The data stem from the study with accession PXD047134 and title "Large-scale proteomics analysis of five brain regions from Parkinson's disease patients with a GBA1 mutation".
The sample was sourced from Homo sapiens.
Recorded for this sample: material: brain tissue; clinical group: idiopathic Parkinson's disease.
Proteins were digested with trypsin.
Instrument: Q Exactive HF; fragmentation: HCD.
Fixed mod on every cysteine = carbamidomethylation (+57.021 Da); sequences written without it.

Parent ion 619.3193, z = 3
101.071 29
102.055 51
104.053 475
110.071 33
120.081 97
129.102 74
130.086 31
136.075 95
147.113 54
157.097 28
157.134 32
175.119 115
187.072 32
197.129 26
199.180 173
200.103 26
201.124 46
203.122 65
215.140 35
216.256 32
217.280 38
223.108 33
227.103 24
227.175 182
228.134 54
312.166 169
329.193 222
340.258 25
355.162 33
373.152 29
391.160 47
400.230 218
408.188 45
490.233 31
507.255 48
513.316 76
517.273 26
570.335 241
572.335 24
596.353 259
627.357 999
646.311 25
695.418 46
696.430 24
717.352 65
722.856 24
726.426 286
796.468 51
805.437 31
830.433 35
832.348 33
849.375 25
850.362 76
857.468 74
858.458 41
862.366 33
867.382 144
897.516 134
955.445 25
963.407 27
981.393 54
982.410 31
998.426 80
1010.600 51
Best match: ETVTPEQLQIAEDNLR, probability 90%
Error: +2.0 ppm | Cleavages seen: 5 of 15 | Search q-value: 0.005 | Protein match: Choline transporter-like protein 1 (SLC44A1, Q8WWI5) | Position in protein: 272-287 | Observed mass: 1854.936 Da
Peak assignments: y1 = 175.119, y6 = 717.352, a1 = 102.055, y7 = 830.433, Q immonium = 101.071, y4 = 517.273, y5 = 646.311